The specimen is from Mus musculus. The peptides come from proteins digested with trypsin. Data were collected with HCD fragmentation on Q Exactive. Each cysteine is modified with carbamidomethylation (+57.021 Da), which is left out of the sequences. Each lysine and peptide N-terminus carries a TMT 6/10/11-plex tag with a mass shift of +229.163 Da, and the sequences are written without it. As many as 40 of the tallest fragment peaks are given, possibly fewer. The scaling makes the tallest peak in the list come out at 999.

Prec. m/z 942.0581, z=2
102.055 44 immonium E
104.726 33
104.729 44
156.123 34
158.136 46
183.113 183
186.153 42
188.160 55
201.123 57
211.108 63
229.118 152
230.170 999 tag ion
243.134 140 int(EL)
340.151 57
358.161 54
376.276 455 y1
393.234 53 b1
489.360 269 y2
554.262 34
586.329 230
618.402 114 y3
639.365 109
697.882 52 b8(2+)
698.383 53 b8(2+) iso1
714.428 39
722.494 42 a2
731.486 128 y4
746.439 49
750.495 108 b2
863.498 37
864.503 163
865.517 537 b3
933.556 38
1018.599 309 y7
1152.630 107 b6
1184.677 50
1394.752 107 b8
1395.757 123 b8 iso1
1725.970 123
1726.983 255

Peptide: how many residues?
A total of 10 residues.

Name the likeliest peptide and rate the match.
YKDGTELELK
ID confidence: 99%

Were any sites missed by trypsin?
Cleavage did not occur after K2; the total is 1.

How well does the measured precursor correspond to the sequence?
Error in ppm: -0.2 (calculated m/z 942.0583).